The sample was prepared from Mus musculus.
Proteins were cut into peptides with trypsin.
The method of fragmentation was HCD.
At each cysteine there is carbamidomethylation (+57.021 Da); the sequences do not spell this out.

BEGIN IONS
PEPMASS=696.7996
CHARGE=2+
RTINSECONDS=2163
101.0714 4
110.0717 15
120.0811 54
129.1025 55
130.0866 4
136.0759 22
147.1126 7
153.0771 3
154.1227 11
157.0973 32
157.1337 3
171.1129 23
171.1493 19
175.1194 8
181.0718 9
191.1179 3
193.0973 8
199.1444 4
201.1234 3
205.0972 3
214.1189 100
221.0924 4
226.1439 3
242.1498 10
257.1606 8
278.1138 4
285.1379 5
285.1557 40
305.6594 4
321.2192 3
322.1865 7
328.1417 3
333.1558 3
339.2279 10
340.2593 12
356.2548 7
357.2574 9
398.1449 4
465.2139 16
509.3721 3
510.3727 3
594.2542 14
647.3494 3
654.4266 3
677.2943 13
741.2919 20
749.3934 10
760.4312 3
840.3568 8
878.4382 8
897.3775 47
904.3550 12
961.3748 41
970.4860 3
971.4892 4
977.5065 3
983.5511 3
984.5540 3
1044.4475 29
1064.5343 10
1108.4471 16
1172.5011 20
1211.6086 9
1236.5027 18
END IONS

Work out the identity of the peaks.
147.11 y(1)+ | 465.21 y(4)+ | 594.25 y(5)+ | 741.29 y(6)+ | 904.36 y(7)+ | 961.37 y(8)+ | 1108.45 y(9)+ | 1236.50 y(11)+ | 157.10 b(1)+ | 214.12 b(2)+ | 285.16 b(3)+ | 130.09 y(1)-NH3+ | 201.12 y(2)-NH3+ | 677.29 y(6)-CH4SO+ | 840.36 y(7)-CH4SO+ | 897.38 y(8)-CH4SO+ | 1044.45 y(9)-CH4SO+ | 1172.50 y(11)-CH4SO+ | 129.10 a(1)+ | 257.16 a(3)+ | 193.10 internal-GY-CO | 205.10 internal-FG | 221.09 internal-GY | 333.16 internal-GAFG | 120.08 F immonium | 136.08 Y immonium

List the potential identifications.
{"[+43.0058]-IGAFGYM[+15.9949]ECSAK": "probable"}

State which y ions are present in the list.
y1, y4, y5, y6, y7, y8, y9 and y11.